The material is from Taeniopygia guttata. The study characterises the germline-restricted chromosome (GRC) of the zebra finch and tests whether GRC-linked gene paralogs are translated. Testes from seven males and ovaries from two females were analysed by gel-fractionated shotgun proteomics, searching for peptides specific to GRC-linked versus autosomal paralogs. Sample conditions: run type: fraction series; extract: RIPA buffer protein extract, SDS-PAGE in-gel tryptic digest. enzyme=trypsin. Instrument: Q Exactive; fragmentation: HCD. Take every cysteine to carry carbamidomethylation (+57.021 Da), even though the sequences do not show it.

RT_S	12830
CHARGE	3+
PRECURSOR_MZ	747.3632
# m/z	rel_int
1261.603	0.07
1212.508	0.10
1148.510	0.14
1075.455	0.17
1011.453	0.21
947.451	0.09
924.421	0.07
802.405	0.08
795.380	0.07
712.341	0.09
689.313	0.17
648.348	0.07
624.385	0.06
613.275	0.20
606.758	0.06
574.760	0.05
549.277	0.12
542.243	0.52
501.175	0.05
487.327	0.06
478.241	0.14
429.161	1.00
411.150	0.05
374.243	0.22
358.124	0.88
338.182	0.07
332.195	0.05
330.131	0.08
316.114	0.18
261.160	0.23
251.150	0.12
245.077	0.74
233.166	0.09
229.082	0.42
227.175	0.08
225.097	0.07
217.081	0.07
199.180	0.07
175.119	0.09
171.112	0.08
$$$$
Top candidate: (ac)-ADEALFLLLHSEM(ox)VAGM(ox)YR, confident, 99%
Elemental formula: C99H154N24O31S2; Intensity explained: 97%; Protein match: Trafficking protein particle complex subunit 6B (TRAPPC6B, H0ZP73); Position in protein: 2-20; Taxon: Taeniopygia guttata
Fragment assignments:
- 171.112: int VA
- 175.119: y1
- 199.180: int LL-CO
- 217.081: int SE
- 225.097: int HS
- 227.175: int LL
- 229.082: b2
- 233.166: int LF-CO
- 245.077: int DE
- 251.150: int LH
- 261.160: int LF
- 316.114: int DEA
- 330.131: a3
- 332.195: int ALF
- 338.182: y2
- 358.124: b3
- 374.243: int LFL
- 411.150: b4-H2O
- 429.161: b4
- 478.241: y4-CH4SO
- 487.327: int LFLL
- 501.175: int HSEM(ox)
- 542.243: b5
- 549.277: y5-CH4SO
- 574.760: y10-CH4SO 2+
- 606.758: y10 2+
- 613.275: y5
- 648.348: y6-CH4SO
- 689.313: b6
- 712.341: y6
- 795.380: y7-CH4SO
- 924.421: y8-CH4SO
- 1011.453: y9-CH4SO
- 1075.455: y9
- 1148.510: y10-CH4SO
- 1212.508: y10
- 1261.603: y11-CH4SO